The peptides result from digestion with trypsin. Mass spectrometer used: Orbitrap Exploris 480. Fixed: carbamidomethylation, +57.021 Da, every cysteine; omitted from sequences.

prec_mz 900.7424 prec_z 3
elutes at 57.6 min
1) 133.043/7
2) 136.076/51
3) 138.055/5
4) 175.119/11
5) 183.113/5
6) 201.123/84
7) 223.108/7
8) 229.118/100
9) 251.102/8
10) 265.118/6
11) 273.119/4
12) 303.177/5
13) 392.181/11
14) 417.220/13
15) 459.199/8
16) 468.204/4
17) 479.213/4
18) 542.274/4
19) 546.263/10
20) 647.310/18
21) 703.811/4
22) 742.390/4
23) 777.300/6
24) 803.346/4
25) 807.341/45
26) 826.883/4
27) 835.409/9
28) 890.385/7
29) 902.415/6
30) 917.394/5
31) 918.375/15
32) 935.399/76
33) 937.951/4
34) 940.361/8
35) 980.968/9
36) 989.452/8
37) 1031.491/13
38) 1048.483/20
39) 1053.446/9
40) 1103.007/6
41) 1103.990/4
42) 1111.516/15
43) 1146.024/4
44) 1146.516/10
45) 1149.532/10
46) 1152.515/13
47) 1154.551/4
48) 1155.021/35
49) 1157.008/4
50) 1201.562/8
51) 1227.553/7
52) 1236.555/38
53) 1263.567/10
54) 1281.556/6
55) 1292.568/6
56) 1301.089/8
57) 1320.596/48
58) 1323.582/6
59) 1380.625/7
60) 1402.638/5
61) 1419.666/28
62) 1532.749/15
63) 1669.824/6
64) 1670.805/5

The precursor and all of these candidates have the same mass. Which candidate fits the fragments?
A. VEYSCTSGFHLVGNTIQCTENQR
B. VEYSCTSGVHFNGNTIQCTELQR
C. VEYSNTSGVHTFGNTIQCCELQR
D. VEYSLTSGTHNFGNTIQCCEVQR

A. How many b and y ions does each candidate match? 25 for A, 12 for B, 10 for C and 10 for D.

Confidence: 0.99
Marked peaks: 175.119 [y1] | 303.177 [y2] | 417.220 [y3] | 546.263 [y4] | 647.310 [y5] | 807.341 [y6] | 935.399 [y7] | 468.204 [y7++] | 1048.483 [y8] | 1149.532 [y9] | 1263.567 [y10] | 1320.596 [y11] | 1419.666 [y12] | 1532.749 [y13] | 835.409 [y14++] | 980.968 [y17++] | 1031.491 [y18++] | 1111.516 [y19++] | 1155.021 [y20++] | 1236.555 [y21++] | 229.118 [b2] | 392.181 [b3] | 479.213 [b4] | 1281.556 [b11] | 1380.625 [b12] | 265.118 [y4-NH3++] | 917.394 [y7-H2O] | 918.375 [y7-NH3] | 459.199 [y7-H2O++] | 1402.638 [y12-NH3] | 1146.024 [y20-H2O++] | 1146.516 [y20-NH3++] | 1227.553 [y21-H2O++] | 1292.568 [y22-NH3++] | 201.123 [a2] | 223.108 [int. YS-CO] | 251.102 [int. YS] | 273.119 [int. GNT] | 133.043 [immonium C(cam)] | 136.076 [immonium Y]